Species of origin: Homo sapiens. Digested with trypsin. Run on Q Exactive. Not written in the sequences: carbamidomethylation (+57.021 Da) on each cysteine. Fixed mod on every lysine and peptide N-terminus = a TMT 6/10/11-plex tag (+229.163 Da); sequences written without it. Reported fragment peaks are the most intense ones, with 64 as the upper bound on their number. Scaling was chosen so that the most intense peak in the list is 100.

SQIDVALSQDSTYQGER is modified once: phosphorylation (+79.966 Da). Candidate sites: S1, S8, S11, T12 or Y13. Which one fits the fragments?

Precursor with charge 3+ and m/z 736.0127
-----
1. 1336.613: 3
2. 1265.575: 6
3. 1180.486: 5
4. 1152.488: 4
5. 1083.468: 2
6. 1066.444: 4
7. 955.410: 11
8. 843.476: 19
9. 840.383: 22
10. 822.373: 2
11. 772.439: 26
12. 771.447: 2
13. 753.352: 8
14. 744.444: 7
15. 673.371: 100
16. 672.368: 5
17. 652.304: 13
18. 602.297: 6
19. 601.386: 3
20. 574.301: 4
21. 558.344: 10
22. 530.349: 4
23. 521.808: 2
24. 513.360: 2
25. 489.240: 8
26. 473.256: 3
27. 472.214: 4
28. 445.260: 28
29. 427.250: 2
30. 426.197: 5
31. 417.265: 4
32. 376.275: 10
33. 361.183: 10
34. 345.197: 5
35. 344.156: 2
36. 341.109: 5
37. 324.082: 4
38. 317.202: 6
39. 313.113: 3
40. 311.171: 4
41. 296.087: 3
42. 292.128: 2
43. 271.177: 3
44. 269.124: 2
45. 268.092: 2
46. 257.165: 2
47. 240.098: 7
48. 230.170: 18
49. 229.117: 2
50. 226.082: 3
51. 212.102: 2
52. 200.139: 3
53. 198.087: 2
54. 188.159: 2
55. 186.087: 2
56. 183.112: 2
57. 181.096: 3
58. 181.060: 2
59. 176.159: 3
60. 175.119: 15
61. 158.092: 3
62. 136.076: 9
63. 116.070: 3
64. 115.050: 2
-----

The modification is placed on S8, which gives SQIDVALS(+79.97)QDSTYQGER. The ions y7 at 840.383, y8 at 955.410 and y9 at 1083.468 fit S8 and not S11. The modification must be on S8, not on T12, to fit y6 at 753.352, y7 at 840.383 and y8 at 955.410. For y5 at 652.304, y7 at 840.383 and y8 at 955.410, S8 gives a match and placement on Y13 gives none.

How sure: very strong, 99%
Ion assignments:
- 175.119: y1
- 361.183: y3
- 181.096: y3 2+
- 489.240: y4
- 652.304: y5
- 753.352: y6
- 840.383: y7
- 955.410: y8
- 1083.468: y9
- 317.202: b1
- 445.260: b2
- 558.344: b3
- 673.371: b4
- 772.439: b5
- 843.476: b6
- 158.092: y1-NH3
- 344.156: y3-NH3
- 472.214: y4-NH3
- 822.373: y7-H2O
- 1066.444: y9-NH3
- 1152.488: y10-H3PO4
- 1265.575: y11-H3PO4
- 1336.613: y12-H3PO4
- 427.250: b2-H2O
- 417.265: a2
- 530.349: a3
- 744.444: a5
- 186.087: internal QG
- 229.117: internal ID
- 292.128: internal YQ
- 136.076: immonium Y
- 230.170: cleaved tag